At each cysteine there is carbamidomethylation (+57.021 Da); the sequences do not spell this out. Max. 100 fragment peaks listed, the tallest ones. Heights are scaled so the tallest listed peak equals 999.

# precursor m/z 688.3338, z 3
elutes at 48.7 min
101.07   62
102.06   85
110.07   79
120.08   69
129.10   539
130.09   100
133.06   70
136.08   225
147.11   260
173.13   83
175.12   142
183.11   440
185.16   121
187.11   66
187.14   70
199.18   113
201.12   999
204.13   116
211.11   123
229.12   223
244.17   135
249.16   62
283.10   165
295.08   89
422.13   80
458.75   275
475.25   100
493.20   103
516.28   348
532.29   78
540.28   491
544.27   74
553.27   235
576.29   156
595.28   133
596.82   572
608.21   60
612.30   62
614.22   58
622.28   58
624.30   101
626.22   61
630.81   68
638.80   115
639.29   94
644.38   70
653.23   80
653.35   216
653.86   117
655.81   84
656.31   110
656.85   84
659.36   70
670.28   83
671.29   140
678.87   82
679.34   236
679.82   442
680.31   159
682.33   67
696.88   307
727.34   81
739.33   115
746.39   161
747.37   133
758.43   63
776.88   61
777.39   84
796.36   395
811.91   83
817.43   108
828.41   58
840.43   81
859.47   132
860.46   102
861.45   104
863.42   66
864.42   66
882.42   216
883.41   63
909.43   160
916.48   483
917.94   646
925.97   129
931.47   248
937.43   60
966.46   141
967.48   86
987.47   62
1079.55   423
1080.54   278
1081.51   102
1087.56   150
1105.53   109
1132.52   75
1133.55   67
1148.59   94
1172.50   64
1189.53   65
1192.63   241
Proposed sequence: EVAD[-18.0106]NCSILYGGSAKPSNAK (strong, 85%)
Mods: dehydration on D4
Precursor error: +0.3 ppm
Matched intensity: 46%
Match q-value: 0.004
From protein: Triosephosphate isomerase (tpiA, A0A139LST5)
Location: 201-220
Ion assignments: 201.12 a2, 917.94 y18^2+, 596.82 y12^2+, 129.10 y1-18, 540.28 y11^2+, 916.48 y10, 1079.55 y11, 516.28 y5, 696.88 y14^2+, 458.75 y10^2+, 147.11 y1, 1192.63 y12, 136.08 Imm-Y, 229.12 b2, 882.42 y17^2+, 283.10 internal AD[-18.0106]N, 909.43 y18-17^2+, 859.47 y9, 211.11 b2-18, 493.20 b5-18, 130.09 y1-17, 967.48 y19^2+, 102.06 a1, 653.23 b6-18, 682.33 p-18^3+, 612.30 y18^3+

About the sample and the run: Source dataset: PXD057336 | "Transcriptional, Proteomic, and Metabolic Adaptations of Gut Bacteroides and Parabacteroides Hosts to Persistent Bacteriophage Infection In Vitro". Protein digestion was performed with trypsin. Instrument and fragmentation method: Orbitrap Exploris 480, HCD.